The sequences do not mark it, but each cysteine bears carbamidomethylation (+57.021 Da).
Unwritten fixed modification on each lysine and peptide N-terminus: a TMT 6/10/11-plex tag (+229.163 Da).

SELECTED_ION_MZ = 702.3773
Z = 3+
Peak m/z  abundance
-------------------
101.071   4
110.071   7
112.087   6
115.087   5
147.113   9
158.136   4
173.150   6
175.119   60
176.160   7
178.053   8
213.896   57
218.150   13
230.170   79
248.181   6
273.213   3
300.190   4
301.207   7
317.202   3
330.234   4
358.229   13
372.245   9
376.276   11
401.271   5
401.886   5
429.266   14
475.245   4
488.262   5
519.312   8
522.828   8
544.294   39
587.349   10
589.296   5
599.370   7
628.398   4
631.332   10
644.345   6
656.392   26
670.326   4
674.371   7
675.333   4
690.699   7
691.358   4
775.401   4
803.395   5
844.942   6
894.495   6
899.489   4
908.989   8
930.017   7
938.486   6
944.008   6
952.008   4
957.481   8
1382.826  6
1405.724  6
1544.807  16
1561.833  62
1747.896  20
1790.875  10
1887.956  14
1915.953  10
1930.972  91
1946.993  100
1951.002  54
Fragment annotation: whole tag 230.170 | y10 1561.833 | y1 175.119 | b3 544.294 | y12 1747.896 | y10-NH3 1544.807 | b2 429.266 | b1 358.229 | y7++ 587.349 | y6++ 522.828 | b10++ 844.942 | imm. R-NH3 112.087 | b5 803.395 | a2 401.271 | imm. Q 101.071 | a5 775.401 | a1 330.234 | b4 675.333
Putative peptide: QADMQEEKNRIER 99%
Modified residues: only the fixed ones | Precursor error: -0.0 ppm | Intensity explained: 37% | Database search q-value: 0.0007 | Protein match: Puromycin-sensitive aminopeptidase (NPEPPS, P55786) | Position in protein: 769-781 | Organism: Homo sapiens | Order not shown by the fragments: K8-R10, I11-E12

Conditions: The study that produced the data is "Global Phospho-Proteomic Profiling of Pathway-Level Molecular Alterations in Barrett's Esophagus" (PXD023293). Origin (species): Homo sapiens. Experimental condition: material: esophageal biopsy; multiplexed: Barrett's esophagus, paired adjacent normal and non-Barrett's control biopsies. Protein digestion was performed with trypsin. Acquisition was done on Q Exactive HF-X. Where isotope peaks gave a fragment's charge, it was converted to its singly charged m/z.